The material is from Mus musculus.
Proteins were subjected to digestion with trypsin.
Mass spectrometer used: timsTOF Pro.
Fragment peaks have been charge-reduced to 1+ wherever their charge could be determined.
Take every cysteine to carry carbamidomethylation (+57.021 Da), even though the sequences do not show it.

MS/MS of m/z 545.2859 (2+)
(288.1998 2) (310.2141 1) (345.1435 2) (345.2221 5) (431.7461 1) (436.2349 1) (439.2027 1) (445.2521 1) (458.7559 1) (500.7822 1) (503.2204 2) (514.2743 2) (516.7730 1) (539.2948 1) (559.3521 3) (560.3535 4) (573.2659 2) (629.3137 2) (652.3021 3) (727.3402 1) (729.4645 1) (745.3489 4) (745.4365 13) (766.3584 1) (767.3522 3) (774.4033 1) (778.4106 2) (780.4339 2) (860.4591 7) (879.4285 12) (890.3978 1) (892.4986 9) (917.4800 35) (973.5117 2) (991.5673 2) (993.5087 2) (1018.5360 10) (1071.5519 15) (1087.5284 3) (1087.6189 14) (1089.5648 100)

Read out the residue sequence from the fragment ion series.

Precursor m/z 545.2859 at 2+ works out to 1088.557 Da neutral mass.

y ladder from the C-terminus, baseline water + proton = 19.018:
y2 288.1998: +269.1820 = tentatively L/I + R, order unknown
y3 345.2221: +57.0223 = G
y ion 559.3521: +214.1300 = tentatively L/I + T, order unknown
y ion 745.4365: +186.0844 = W
y ion 860.4591: +115.0226 = D
y ion 917.4800: +57.0209 = G
y ion 1018.5360: +101.0560 = T
From the end of the y ladder to the whole peptide (MH+): 71.03 = A

Here is the b series, read from the N-terminus and starting from a proton (1.007):
b ion 345.1435: +344.1362 = a gap, left open
b ion 745.3489: +400.2054 = a gap, left open
Difference between MH+ less water and the last b ion: 326.21 = a gap, left open

That gives ATGDW<gap 214.1300>G<gap 269.1820>; these steps do not settle the rest.

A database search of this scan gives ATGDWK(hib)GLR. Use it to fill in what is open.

Gap 214.1300 -> K(hib) (214.132)
Gap 269.1820 -> LR (269.185)
The peptide's calculated mass is 1088.561 Da.

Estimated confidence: 0.90
Peak identities:
1089.5648 → precursor
917.4800 → y7
745.4365 → y5
1018.5360 → y8
860.4591 → y6
345.2221 → y3
745.3489 → b6
559.3521 → y4
288.1998 → y2
573.2659 → internal-GDWK(hib)
345.1435 → b4
727.3402 → b6-H2O